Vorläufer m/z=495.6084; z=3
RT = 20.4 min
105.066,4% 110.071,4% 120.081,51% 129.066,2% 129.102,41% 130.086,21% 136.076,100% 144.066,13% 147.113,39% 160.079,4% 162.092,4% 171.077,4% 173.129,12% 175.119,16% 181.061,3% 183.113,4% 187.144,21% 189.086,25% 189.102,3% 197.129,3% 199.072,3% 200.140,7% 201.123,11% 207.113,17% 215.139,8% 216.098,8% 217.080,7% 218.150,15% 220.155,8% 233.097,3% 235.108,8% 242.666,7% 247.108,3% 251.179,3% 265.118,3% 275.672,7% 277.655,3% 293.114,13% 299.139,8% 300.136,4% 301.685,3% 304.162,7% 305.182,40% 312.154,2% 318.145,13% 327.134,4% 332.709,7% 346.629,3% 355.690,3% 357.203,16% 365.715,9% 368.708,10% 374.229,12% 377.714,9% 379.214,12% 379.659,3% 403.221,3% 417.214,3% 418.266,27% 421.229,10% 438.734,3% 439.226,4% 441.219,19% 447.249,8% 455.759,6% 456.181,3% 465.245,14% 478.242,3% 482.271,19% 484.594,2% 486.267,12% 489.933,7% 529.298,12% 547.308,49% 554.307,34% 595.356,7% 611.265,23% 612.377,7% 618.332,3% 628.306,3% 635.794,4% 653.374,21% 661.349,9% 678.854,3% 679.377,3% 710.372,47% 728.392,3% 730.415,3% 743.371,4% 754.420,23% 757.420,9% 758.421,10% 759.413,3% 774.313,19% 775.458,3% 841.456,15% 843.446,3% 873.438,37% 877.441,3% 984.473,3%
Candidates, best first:
#1 KKNLQYYEISAK [confident, 99%]
Formula: C68H109N17O20; Theoretical neutral mass: 1483.8035 Da; Error: -0.1 ppm; Intensity explained: 45%; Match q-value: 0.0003; Order not fixed by the main ion series: N3-L4
Assigned peaks: y1 at 147.113; y2 at 218.150; y3 at 305.182; y4 at 418.266; y5 at 547.308; y6 at 710.372; y6^2 at 355.690; y7 at 873.438; b2^2 at 129.102; b4^2 at 242.666; b5 at 612.377; y1-17 at 130.086; y2-18 at 200.140; y2-17 at 201.123; y5-18 at 529.298; y8-17 at 984.473; b5-17 at 595.356; b6-17 at 758.421; b11-17^2 at 661.349; parent-17^3 at 489.933; internal-YE-28 at 265.118; internal-YE at 293.114; internal-YY-28 at 299.139; internal-YY at 327.134; imm(Y) at 136.076

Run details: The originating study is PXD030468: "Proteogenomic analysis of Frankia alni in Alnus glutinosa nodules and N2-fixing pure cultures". Recorded for this sample: organism: Frankia alni; strain: ACN14a. The sample was digested using trypsin. Mass spectrometer: Q Exactive HF.